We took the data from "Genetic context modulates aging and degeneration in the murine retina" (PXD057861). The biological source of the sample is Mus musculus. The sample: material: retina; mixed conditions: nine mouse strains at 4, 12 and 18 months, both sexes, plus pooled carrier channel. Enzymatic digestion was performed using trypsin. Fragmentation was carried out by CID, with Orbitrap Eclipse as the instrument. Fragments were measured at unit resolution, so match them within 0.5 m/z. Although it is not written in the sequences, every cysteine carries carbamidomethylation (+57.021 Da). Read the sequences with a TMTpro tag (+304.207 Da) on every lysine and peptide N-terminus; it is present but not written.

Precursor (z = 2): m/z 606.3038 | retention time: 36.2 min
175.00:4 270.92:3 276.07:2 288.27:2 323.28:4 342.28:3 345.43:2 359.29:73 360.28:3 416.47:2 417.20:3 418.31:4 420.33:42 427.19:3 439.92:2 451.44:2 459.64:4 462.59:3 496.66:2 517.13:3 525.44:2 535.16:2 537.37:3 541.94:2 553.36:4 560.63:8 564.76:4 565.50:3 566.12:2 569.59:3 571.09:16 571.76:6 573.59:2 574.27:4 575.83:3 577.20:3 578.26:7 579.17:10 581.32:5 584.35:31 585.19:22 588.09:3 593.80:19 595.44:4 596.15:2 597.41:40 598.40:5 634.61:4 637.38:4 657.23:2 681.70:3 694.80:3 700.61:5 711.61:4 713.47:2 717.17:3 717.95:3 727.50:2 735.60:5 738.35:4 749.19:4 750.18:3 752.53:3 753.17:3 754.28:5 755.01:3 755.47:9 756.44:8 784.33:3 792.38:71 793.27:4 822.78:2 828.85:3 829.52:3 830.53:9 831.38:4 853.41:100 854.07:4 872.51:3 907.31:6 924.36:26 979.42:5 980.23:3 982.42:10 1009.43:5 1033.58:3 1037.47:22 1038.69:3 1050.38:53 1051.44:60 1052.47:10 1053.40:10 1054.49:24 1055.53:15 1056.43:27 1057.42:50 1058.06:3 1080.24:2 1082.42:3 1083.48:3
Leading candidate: DGTCDALR, very strong, 99%
Modified residues: only the fixed ones
Precursor error: -0.5 ppm
Matched intensity: 39%
Bond coverage: 6 of 7
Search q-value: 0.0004
Protein: Rhodopsin kinase GRK1 (Grk1, Q9WVL4)
Protein's organism: Mus musculus
Precursor neutral mass: 1210.593 Da
Labelled peaks: 288.27 -> y2 | 342.28 -> y3-17 | 359.29 -> y3 | 360.28 -> y3+i | 420.33 -> b1 | 578.26 -> b3 | 597.41 -> precursor-18^2 | 738.35 -> b4 | 792.38 -> y7 | 793.27 -> y7+i | 853.41 -> b5 | 924.36 -> b6 | 1037.47 -> b7